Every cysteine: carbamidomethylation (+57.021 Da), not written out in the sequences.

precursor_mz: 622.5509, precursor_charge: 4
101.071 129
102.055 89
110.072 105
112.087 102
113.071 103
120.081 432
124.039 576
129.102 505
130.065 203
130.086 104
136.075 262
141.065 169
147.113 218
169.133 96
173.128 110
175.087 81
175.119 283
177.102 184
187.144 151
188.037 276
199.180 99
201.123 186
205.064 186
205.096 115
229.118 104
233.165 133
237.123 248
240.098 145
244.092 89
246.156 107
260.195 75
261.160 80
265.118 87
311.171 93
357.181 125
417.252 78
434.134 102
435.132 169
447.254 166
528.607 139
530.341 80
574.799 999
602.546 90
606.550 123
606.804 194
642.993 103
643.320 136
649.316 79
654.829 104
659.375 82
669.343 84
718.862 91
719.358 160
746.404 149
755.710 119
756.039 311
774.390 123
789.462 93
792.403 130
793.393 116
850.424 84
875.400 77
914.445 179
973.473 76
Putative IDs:
#1 GM[Oxidation]QDLVEDFKNKYEDEINKR 0.90
Modified residues: oxidation on M2
Elemental formula: C106H167N29O38S
Error: -0.1 ppm
Explained intensity: 27%
Organism: Homo sapiens
Neutral mass: 2486.174 Da
Residues whose order the peaks leave open: G1-M2, Q3-L5, E7-D8, F9-K10, N11-D15, N18-K19
What each peak is: 101.071 = immonium Q | 102.055 = immonium E | 112.087 = immonium R-NH3 | 120.081 = immonium F | 136.075 = immonium Y | 141.065 = b2-CH4SO | 175.119 = y1 | 205.064 = b2 | 417.252 = y3 | 528.607 = y12+++ | 530.341 = y4 | 606.550 = precursor-CH4SO++++ | 606.804 = precursor-CH4SO++++ iso1 | 642.993 = y15+++ | 654.829 = y10++ | 659.375 = y5 | 792.403 = y12++ | 914.445 = y14++

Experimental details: Species sampled: Homo sapiens. Protein cleavage by trypsin. For these spectra the fragmentation method was HCD.